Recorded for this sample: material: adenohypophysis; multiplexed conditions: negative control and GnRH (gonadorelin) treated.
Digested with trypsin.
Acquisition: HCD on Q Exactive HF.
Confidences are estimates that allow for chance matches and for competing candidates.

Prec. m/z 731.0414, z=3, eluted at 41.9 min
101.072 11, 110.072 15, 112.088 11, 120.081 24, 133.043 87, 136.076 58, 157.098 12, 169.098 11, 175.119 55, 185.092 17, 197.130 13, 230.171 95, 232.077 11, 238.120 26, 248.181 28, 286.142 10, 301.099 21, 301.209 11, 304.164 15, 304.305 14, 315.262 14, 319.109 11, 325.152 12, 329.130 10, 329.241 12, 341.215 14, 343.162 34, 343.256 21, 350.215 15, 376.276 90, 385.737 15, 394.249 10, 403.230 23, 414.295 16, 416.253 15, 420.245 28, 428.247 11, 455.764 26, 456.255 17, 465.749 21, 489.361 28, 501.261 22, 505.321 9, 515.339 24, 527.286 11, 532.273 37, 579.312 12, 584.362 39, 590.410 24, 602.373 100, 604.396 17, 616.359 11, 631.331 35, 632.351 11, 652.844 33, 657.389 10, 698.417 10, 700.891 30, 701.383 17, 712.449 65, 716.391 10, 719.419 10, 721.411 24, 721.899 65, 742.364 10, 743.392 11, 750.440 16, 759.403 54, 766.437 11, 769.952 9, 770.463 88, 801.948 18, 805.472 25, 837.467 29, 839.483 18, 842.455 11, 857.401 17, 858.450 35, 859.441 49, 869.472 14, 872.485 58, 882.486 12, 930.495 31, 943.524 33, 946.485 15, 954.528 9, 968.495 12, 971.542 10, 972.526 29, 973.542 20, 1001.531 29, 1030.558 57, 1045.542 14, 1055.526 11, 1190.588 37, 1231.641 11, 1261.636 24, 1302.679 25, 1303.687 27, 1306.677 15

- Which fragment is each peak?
  y1 +R (175.12), y2 +E (304.16), y3 +V (403.23), y4 +E (532.27), y6 +QV (759.40), y7 +L (872.49), y8 +A (943.52), y9 +S (1030.56), y10 +C[+57.0215] (1190.59), y11 +A (1261.64), b1 +[+229.1629]-A (301.21), b2 +L (414.30), b3 +T (515.34), b4 +S (602.37), b6 +PA (770.46), b7 +C[+57.0215] (930.50), b8 +A (1001.53), b4-H2O (584.36), a8 (973.54), internal TSP (286.14), internal AC[+57.0215]S-H2O (301.10), internal AC[+57.0215]S (319.11), internal PAC[+57.0215] (329.13), immonium Q (101.07), immonium R-NH3 (112.09), immonium C(cam) (133.04), whole tag (230.17)

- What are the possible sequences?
  [+229.1629]-ALTSPAC[+57.0215]AC[+57.0215]SALQVEVER
Match confidence: 99%
Alternative assignments: n/a
Probably mixed in: [+229.1629]-WYYDVEK[+229.1629], charge 2, m/z 730.90; its peaks: y1 (376.28), y2 (505.32), b2 (579.31), y4 (719.42), b4 (857.40), y5 (882.49), y6 (1045.54)